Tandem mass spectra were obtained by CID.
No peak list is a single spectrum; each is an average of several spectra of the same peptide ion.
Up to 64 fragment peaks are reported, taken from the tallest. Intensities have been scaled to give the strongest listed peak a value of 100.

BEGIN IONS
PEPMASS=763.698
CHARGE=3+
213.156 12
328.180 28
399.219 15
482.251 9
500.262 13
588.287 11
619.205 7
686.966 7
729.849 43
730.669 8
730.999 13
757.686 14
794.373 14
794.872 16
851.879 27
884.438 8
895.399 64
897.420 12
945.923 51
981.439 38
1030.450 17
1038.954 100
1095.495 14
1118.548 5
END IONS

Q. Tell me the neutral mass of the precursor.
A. 2288.072 Da [(m/z − 1.00728) × 3].

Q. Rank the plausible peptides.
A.
1. VLDATSDEPWGPHGSALSELAH [99%]

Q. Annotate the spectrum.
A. 1038.954 = y20++ | 895.399 = y17++ | 945.923 = y18++ | 729.849 = y14++ | 981.439 = y19++ | 328.180 = b3 | 851.879 = y16++ | 794.872 = y15++ iso1 | 399.219 = b4 | 757.686 = precursor-H2O+++ | 794.373 = y15++ | 1095.495 = y21++ | 730.999 = y21+++ iso1 | 500.262 = b5 | 213.156 = b2 | 588.287 = y12++ | 482.251 = b5-H2O | 730.669 = y21+++ | 884.438 = y9 | 1118.548 = y11